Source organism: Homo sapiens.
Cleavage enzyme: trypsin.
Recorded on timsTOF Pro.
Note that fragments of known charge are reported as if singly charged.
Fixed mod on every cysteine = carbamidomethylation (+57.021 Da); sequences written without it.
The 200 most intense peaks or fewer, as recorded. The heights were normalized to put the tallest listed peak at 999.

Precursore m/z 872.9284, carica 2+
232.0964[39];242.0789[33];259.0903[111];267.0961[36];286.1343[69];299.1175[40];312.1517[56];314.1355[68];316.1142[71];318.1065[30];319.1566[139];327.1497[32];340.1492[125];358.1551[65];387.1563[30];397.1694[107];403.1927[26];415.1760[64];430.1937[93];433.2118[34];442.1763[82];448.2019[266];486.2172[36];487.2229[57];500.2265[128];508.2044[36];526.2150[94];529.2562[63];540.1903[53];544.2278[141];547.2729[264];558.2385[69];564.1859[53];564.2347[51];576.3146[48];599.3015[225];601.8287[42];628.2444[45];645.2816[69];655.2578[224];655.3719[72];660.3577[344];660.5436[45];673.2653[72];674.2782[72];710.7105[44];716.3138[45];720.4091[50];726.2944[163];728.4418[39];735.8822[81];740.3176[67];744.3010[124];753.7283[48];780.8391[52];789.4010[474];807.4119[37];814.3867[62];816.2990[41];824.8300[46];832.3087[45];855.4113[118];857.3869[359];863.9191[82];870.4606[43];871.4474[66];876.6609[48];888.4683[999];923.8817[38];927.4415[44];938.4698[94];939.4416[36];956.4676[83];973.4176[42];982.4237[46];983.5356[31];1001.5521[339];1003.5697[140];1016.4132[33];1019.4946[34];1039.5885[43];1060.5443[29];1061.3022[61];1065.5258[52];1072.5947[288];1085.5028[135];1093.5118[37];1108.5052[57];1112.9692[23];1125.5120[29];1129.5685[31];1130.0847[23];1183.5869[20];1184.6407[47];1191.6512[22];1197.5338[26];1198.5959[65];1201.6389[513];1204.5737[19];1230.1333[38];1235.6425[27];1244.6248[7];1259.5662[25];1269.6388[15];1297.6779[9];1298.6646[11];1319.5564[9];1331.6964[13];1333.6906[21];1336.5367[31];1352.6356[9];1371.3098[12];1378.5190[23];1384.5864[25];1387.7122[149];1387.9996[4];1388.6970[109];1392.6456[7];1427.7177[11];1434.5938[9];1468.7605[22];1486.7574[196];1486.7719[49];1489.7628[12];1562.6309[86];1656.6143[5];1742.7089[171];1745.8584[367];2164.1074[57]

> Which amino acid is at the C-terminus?
Lysine, symbol K.

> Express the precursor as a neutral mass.
Taking the proton mass 1.00728 off the m/z and then multiplying by 2 gives 1743.842 Da.

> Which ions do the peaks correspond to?
259.0903	b2
316.1142	internal GEE
319.1566	y3
340.1492	b3-H2O
358.1551	b3
397.1694	b4-H2O
415.1760	b4
430.1937	y4-H2O
448.2019	y4
526.2150	b5-H2O
529.2562	y5-H2O
544.2278	b5
547.2729	y5
655.2578	b6-H2O
660.3577	y6
673.2653	b6
716.3138	a7
726.2944	b7-H2O
744.3010	b7
789.4010	y7
857.3869	b8
863.9191	parent-H2O²⁺
870.4606	y8-H2O
888.4683	y8
956.4676	b9
983.5356	y9-H2O
1001.5521	y9
1072.5947	y10
1085.5028	b10
1198.5959	b11
1201.6389	y11
1297.6779	b12
1387.7122	y13
1468.7605	y14-H2O
1486.7574	y14

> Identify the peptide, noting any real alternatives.
EEVGEEAIVELVEN[Deamidated]GK [very likely]

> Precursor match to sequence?
The mass error is +0.5 ppm, as the calculated m/z is 872.9280.

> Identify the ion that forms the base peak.
At m/z 888.4683 the ion is y8, which denotes the last 8 residues (VELVENGK), charge 1+.